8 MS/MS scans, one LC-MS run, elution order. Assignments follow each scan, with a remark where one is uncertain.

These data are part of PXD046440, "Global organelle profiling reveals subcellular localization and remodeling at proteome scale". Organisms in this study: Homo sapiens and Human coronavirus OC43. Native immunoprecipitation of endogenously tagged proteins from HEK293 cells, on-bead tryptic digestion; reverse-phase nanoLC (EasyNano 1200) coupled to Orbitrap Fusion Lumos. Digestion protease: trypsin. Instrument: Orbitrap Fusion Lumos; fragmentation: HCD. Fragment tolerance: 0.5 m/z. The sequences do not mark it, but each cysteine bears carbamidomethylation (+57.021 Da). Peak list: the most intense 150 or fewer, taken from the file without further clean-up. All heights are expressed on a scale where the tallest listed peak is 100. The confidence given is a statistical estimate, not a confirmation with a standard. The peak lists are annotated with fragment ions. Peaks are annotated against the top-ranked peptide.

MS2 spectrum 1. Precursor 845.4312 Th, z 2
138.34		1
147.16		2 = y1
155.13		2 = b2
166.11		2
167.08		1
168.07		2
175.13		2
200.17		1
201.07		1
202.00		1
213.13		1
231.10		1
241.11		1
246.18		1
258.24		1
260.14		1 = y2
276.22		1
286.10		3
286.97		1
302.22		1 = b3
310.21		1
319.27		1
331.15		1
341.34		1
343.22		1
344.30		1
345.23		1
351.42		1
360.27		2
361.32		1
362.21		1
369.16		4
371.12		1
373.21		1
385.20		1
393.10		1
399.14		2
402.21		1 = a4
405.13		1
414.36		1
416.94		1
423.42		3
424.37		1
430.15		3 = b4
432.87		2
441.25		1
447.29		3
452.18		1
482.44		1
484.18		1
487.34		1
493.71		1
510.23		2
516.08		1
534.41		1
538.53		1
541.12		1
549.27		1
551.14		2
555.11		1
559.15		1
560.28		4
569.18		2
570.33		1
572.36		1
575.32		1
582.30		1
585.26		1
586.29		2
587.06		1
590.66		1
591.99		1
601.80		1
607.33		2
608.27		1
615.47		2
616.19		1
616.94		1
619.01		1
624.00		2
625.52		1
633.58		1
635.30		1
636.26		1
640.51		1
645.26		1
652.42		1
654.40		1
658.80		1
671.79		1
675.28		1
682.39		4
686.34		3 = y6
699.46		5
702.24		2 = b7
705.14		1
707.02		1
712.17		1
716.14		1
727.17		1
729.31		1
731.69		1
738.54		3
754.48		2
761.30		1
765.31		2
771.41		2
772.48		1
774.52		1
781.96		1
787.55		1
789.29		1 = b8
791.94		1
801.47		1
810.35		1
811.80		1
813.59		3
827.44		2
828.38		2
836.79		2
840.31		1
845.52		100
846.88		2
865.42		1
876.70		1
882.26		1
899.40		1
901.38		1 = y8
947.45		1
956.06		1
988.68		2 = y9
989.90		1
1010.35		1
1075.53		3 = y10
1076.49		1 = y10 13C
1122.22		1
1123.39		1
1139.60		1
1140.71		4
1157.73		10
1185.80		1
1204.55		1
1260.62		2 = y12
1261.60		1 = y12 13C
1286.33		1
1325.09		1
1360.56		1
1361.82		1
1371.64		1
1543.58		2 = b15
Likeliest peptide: PGFQGQSSSQAQQVIK - very high

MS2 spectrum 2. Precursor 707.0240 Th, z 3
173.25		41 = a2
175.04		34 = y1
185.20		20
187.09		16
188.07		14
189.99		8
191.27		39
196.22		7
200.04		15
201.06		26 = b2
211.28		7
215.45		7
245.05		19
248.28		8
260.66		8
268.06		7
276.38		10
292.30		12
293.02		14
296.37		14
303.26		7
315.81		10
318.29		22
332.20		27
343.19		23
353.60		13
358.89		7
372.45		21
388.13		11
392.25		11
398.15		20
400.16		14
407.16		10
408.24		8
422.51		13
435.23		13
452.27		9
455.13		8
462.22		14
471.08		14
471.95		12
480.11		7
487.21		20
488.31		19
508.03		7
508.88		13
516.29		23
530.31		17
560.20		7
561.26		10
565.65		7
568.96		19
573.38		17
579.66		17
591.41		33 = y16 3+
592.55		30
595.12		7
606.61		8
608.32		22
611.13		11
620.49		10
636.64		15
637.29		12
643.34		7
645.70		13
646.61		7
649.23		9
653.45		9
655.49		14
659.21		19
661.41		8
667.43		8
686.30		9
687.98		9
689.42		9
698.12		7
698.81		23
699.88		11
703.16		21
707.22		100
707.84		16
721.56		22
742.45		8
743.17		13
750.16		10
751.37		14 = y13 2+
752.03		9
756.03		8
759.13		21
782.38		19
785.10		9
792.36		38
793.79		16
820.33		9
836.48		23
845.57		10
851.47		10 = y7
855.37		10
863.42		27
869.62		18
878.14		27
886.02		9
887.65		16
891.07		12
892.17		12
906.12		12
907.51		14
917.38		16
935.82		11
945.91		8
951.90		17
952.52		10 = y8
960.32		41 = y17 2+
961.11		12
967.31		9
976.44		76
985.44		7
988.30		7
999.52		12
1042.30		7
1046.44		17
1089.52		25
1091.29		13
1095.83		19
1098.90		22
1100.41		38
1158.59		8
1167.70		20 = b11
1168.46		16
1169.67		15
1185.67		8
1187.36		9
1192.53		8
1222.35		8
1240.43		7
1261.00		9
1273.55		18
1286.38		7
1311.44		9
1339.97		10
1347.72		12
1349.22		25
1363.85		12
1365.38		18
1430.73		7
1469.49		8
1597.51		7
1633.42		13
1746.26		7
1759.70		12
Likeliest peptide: TVFVGNHPVSETEAYIAQ(+0.98)R - moderate; else TVFVGN(+0.98)HPVSETEAYIAQR - very low; else TVFVGNHPVSETEAYIAQR isolated at M+1 - very low

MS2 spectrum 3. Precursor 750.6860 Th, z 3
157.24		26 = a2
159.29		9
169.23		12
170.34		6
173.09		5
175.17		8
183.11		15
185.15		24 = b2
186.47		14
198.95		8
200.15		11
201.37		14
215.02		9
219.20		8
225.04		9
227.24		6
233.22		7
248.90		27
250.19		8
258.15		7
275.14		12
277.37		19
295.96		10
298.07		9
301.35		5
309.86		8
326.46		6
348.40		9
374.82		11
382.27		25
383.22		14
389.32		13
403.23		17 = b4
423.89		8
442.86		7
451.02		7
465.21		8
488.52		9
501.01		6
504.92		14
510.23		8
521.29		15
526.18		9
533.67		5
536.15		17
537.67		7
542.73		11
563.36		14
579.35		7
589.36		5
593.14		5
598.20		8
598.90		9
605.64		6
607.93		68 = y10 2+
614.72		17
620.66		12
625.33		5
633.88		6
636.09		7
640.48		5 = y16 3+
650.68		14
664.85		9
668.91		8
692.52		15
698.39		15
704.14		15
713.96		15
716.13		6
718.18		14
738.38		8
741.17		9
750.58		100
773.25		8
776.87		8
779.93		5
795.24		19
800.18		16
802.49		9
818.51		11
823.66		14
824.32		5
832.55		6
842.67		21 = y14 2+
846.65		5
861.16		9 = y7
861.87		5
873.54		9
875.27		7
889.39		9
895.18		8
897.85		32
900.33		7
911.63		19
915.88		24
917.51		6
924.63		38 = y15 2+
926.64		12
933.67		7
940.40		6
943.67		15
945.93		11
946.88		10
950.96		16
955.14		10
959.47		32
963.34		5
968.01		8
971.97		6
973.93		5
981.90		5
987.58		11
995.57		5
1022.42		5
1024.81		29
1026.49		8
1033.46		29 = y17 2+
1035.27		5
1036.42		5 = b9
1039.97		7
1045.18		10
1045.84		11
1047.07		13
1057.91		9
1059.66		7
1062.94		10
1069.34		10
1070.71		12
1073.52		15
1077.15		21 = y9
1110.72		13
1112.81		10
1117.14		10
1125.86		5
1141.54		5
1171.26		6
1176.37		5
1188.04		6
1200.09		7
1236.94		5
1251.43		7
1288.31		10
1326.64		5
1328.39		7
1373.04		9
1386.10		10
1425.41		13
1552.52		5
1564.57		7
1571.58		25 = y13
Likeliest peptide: LAFAYLEDLHSEFDEQ(+0.98)HGK - very low

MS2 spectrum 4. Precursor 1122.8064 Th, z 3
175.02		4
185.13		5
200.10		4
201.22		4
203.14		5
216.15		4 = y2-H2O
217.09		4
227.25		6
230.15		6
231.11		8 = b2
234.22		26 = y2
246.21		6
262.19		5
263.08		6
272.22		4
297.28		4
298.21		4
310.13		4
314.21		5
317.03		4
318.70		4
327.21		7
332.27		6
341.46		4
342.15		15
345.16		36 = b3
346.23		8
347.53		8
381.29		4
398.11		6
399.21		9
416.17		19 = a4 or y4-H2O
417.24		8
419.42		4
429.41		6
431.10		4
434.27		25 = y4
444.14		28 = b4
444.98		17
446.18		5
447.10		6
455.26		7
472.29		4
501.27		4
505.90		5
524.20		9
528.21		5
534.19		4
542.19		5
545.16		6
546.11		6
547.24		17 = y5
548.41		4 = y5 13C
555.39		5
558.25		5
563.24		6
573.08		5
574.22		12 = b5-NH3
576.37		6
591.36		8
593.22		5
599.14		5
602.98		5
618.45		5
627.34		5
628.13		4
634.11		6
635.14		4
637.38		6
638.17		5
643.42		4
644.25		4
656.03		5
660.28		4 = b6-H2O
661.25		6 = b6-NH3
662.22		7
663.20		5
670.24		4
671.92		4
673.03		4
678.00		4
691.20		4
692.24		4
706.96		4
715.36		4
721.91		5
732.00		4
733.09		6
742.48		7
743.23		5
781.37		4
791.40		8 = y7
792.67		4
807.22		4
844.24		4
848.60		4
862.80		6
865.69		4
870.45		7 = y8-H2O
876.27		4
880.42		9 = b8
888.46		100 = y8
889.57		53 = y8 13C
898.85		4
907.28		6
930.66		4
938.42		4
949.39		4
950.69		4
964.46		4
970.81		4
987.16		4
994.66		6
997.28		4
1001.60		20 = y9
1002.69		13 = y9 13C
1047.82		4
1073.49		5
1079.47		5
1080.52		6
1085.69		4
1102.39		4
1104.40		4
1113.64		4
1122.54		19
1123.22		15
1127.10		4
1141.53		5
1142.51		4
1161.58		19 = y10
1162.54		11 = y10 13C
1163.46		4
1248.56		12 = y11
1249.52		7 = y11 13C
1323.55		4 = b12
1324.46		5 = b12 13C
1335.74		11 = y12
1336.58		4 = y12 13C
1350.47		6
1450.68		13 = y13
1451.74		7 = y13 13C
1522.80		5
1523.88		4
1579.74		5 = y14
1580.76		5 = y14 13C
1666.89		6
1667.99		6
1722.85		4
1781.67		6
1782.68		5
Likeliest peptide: DDNVFSDSSEQVNFDSEDSSCLPEDLSLSK isolated at M+1 - high; else DDNVFSDSSEQVN(+0.98)FDSEDSSCLPEDLSLSK - very low
Either deamidation, or the instrument picked a heavier isotope.

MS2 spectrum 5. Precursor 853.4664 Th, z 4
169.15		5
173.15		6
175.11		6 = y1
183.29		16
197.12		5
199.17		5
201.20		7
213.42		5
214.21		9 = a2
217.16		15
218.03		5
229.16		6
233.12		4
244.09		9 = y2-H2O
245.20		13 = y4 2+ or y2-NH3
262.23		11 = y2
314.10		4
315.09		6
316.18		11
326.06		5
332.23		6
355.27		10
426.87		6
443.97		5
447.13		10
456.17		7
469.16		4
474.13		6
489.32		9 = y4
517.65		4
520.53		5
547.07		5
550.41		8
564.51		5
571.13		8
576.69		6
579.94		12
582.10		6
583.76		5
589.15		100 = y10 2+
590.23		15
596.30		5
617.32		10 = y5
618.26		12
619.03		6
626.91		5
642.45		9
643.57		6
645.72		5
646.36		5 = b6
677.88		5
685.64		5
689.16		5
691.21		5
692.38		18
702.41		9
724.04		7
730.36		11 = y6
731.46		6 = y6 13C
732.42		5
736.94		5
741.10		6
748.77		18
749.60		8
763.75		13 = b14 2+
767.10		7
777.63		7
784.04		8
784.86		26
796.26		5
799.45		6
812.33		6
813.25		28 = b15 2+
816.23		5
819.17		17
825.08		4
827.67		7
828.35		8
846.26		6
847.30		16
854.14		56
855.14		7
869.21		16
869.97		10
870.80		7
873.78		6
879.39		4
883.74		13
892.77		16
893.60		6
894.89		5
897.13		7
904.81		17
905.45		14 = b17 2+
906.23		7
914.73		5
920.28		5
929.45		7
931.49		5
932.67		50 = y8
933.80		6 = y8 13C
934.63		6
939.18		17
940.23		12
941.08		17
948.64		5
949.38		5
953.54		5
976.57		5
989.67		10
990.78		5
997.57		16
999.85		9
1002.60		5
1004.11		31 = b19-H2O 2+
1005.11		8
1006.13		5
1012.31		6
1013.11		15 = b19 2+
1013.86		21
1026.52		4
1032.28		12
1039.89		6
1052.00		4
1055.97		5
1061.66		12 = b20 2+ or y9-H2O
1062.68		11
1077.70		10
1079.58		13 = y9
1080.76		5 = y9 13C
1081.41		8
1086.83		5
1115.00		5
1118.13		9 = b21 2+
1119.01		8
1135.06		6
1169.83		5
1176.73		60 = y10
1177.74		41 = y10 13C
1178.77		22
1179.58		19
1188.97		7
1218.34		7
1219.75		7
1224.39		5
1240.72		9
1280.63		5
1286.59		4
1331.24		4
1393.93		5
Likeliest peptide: KLPPLPSLTSQ(+0.98)PHQVLASEPIPFSDLQQVSR - very low; else KLPPLPSLTSQPHQ(+0.98)VLASEPIPFSDLQQVSR - very low; else KLPPLPSLTSQPHQVLASEPIPFSDLQQVSR isolated at M+1 - very low

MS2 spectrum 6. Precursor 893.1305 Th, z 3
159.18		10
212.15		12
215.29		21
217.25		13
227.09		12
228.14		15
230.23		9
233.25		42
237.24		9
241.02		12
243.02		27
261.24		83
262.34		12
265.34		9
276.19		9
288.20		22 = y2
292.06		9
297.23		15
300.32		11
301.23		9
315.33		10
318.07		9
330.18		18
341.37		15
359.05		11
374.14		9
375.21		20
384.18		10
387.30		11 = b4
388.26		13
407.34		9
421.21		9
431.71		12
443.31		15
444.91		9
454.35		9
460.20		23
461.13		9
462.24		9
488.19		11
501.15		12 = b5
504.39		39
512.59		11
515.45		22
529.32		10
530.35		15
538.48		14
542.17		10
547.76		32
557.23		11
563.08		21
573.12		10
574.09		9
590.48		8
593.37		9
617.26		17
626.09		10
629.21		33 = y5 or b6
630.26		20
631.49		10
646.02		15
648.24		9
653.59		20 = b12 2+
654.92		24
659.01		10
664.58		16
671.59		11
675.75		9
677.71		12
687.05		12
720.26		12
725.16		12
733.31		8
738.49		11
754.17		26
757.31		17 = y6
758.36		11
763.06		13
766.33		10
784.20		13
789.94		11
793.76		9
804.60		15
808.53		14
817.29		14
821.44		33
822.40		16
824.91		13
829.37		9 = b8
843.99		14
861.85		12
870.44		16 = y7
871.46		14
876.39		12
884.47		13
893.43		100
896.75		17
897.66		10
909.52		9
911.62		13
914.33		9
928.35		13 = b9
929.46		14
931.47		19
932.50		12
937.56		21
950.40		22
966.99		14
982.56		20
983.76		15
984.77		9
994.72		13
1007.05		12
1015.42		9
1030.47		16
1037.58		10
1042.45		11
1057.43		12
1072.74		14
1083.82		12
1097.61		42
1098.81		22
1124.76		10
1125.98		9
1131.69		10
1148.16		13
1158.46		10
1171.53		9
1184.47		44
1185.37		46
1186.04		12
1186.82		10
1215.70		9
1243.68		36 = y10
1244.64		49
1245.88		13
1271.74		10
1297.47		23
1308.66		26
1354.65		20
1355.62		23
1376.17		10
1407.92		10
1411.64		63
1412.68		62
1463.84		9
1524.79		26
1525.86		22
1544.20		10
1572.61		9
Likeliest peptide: VSLSNQEAVITYQPYLIQPEDLR isolated at M+1 - low; else VSLSNQ(+0.98)EAVITYQPYLIQPEDLR - very low; else VSLSN(+0.98)QEAVITYQPYLIQPEDLR - very low; else VSLSNQEAVITYQ(+0.98)PYLIQPEDLR - very low
Either deamidation, or the instrument picked a heavier isotope.

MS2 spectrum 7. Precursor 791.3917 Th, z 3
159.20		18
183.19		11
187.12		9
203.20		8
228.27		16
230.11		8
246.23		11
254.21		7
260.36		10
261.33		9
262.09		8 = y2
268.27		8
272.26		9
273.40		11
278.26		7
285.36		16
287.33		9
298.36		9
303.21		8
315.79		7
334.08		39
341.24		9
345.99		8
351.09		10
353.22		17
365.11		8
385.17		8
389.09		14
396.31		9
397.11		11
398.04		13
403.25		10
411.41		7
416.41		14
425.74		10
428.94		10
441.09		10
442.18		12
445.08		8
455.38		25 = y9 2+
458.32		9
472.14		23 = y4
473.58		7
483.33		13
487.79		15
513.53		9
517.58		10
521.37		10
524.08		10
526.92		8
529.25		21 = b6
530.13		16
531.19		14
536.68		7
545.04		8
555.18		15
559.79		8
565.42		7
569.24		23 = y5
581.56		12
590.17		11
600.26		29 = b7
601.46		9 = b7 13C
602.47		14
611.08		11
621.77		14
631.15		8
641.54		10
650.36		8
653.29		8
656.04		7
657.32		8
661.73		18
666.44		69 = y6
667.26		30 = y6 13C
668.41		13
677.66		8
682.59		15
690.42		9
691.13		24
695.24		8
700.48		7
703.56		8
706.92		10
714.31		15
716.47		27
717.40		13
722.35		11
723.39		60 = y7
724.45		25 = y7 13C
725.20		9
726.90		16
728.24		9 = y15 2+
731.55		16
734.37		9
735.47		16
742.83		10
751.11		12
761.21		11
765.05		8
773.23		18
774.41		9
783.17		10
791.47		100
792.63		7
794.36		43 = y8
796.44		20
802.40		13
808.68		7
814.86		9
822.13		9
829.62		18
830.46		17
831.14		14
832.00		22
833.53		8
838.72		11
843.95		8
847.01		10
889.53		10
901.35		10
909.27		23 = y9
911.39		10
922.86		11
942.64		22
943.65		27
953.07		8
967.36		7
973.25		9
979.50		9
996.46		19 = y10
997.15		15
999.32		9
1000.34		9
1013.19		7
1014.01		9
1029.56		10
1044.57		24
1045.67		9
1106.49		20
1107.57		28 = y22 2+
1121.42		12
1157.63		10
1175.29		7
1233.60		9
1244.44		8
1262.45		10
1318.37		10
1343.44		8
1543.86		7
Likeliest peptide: ASGSLLAMWN(+0.98)GSSLSDAGPPPISR - moderate; else ASGSLLAMWNGSSLSDAGPPPISR isolated at M+1 - very low
Either deamidation, or the instrument picked a heavier isotope.

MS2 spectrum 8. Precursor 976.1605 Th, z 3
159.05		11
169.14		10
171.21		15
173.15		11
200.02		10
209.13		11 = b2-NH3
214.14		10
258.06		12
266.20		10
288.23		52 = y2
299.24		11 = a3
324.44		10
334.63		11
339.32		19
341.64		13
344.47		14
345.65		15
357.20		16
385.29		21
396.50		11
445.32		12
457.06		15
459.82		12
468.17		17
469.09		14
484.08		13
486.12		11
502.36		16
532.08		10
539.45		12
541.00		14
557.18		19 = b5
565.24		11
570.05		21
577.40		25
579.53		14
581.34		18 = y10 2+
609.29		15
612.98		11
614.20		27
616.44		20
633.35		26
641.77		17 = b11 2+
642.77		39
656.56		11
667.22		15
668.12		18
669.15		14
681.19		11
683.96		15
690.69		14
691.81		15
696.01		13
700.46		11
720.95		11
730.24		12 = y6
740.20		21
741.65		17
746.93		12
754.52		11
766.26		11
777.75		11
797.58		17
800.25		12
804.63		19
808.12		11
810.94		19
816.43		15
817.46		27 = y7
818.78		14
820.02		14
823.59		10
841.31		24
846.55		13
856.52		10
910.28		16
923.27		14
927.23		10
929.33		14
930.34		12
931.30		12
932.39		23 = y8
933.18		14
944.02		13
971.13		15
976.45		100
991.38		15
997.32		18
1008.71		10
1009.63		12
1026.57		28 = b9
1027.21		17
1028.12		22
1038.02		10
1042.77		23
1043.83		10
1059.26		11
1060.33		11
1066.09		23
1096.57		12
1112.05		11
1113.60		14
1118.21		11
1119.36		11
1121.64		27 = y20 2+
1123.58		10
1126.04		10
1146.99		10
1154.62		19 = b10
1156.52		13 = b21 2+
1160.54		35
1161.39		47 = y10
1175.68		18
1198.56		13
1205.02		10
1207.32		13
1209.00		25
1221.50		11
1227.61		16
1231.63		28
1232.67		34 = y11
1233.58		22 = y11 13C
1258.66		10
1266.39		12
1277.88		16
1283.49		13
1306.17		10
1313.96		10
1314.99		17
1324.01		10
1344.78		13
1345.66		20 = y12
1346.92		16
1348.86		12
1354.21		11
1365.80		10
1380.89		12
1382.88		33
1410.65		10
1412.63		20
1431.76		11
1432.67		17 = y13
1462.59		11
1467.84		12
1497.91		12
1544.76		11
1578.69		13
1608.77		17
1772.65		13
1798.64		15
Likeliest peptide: KPTETQELVQQVLSLATQDSDN(+0.98)PDLR - very low; else KPTETQELVQQ(+0.98)VLSLATQDSDNPDLR - very low; else KPTETQELVQQVLSLATQ(+0.98)DSDNPDLR - very low; else KPTETQELVQQVLSLATQDSDNPDLR isolated at M+1 - very low